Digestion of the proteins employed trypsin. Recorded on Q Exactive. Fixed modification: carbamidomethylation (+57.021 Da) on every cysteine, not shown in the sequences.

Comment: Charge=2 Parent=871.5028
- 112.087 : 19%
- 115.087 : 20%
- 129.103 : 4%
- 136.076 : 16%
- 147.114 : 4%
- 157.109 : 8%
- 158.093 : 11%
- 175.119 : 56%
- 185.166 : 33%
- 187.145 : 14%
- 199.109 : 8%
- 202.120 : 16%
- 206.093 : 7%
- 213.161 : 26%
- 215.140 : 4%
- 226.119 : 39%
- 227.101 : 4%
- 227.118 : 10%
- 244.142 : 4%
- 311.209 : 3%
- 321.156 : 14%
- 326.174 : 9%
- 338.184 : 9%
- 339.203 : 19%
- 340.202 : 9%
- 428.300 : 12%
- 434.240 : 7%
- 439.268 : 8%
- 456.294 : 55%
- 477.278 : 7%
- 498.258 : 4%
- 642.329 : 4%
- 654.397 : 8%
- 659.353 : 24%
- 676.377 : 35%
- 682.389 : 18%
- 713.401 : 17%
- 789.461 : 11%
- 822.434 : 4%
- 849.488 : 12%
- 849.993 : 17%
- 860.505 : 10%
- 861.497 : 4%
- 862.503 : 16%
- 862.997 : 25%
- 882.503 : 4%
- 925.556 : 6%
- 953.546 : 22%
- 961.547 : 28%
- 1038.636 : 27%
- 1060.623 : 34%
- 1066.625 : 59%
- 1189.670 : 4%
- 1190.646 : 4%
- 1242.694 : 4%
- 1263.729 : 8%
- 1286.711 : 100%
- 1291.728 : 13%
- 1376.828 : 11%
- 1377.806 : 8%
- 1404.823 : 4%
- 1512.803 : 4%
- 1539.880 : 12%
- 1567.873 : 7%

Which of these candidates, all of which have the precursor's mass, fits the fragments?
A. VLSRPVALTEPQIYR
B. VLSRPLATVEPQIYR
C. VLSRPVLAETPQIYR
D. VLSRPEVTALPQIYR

Best fit: D

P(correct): 0.99
Peaks accounted for: 1286.71 y11, 1066.63 b10, 175.12 y1, 456.29 b4, 226.12 internal PQ, 676.38 y5, 1060.62 y9, 185.17 a2, 961.55 y8, 1038.64 a10, 213.16 b2, 863.00 precursor-NH3 2+, 659.35 y5-NH3, 953.55 b9, 112.09 R-NH3 immonium, 339.20 internal LPQ, 682.39 b6, 713.40 y12-NH3 2+, 136.08 Y immonium, 862.50 precursor-H2O 2+, 321.16 y2-NH3, 1291.73 b12, 428.30 a4, 1376.83 a13, 789.46 y6, 158.09 y1-NH3, 860.51 y7, 338.18 y2, 326.17 internal PEV, 439.27 b4-NH3, 654.40 a6, 157.11 y1-H2O, 199.11 internal PE-CO, 1567.87 b14, 477.28 b9 2+, 434.24 y3-NH3, 1189.67 y10, 498.26 internal PEVTA, 227.10 internal PE, 244.14 internal SR, 1404.82 b13, 1512.80 y13-NH3, 882.50 b8